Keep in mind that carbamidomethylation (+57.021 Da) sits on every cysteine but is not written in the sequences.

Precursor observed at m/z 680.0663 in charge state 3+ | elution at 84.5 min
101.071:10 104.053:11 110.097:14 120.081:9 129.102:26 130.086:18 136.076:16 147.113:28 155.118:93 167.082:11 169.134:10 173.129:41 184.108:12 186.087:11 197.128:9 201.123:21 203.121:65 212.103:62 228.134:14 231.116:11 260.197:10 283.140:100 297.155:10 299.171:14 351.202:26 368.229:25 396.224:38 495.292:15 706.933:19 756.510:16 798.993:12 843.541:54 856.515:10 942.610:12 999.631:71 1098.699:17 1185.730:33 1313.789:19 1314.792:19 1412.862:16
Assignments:
* 147.113 = y1
* 260.197 = y2
* 756.510 = y7
* 843.541 = y8
* 942.610 = y9
* 999.631 = y10
* 1098.699 = y11
* 1185.730 = y12
* 1313.789 = y13
* 1412.862 = y14
* 706.933 = y14++
* 798.993 = y16++
* 231.116 = b2
* 129.102 = y1-H2O
* 130.086 = y1-NH3
* 203.121 = a2
* 283.140 = int(PNA)
* 299.171 = int(NAI)
* 396.224 = int(PNAI)
* 495.292 = int(PNAIV)
* 101.071 = imm(Q)
* 104.053 = imm(M)
* 1314.792 = y13 M+1
Sequence: VMPNAIVQSVGVSGGRLLIK 99%
Modified residues: none
Error: +0.1 ppm
Intensity explained: 61%
Cleavages seen: 12 of 19
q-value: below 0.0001
Measured neutral mass: 2037.177 Da

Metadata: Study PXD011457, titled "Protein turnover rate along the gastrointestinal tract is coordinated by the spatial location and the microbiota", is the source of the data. The sample comes from Mus musculus. Epithelial cells were lysed in boiling SDS buffer, digested with LysC by FASP and fractionated by SAX into pH fractions. Mucus samples were prepared by FASP with guanidinium chloride. Analysis was by nanoLC-MS/MS on a Q Exactive. Sample conditions: fraction: SAX fraction pH 3. Peptides were fragmented with HCD.